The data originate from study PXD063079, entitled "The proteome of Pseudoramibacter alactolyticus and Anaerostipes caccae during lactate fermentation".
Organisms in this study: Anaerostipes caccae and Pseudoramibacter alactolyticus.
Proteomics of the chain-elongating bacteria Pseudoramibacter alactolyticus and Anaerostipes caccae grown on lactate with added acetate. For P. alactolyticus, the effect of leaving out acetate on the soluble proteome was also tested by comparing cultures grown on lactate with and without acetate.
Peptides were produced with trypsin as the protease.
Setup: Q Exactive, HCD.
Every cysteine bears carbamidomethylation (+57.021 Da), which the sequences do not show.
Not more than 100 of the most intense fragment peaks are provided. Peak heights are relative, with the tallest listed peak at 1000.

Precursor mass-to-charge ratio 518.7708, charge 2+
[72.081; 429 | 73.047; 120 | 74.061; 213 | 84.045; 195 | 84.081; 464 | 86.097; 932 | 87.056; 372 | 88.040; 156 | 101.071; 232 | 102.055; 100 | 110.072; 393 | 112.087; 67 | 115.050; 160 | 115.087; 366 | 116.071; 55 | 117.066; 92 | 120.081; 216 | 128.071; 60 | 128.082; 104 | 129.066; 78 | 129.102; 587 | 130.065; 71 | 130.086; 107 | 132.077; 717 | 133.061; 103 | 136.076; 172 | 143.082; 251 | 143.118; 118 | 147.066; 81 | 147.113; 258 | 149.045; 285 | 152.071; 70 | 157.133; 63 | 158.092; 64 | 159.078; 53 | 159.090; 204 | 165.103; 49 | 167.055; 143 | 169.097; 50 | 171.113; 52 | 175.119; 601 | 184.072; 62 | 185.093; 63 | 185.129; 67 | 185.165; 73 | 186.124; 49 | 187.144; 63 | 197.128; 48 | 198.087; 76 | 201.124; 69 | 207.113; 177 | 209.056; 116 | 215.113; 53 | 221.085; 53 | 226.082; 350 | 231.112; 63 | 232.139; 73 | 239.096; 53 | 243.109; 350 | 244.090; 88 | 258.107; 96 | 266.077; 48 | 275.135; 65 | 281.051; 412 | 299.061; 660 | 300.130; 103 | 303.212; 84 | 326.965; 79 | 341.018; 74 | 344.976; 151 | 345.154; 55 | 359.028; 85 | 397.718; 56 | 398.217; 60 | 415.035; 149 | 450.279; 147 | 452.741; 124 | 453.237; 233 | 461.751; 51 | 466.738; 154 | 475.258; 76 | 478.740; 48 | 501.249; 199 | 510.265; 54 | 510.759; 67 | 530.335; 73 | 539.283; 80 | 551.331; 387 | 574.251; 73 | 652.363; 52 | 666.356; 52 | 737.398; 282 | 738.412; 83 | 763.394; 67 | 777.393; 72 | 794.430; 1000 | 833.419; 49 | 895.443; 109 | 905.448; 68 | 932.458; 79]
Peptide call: NQGWTFKR (secure)
Calculated mass: 1035.5250 Da | Explained intensity: 36% | Bonds covered: 7 of 7 | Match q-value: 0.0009 | Source protein: Glycosyl hydrolase family 25 (HMP0721_0693, E6MFB0) | Location: 472-479 | Taxon: Pseudoramibacter alactolyticus | Precursor neutral mass: 1035.527 Da | Order taken from the database: none
Peak annotations:
ion	m/z
imm T	74.061
imm Q-17	84.045
imm K-17	84.081
a1	87.056
imm Q	101.071
imm R-17	112.087
imm F	120.081
y1-17	158.092
imm W	159.090
y1	175.119
a2	215.113
b2-17	226.082
b2	243.109
b3	300.130
y2	303.212
internal-GWT	345.154
y6(2+)	397.718
y3	450.279
y7-18(2+)	452.741
y7-17(2+)	453.237
y7(2+)	461.751
precursor-17(2+)	510.265
y4	551.331
y5	737.398
y6-17	777.393
y6	794.430
y7-17	905.448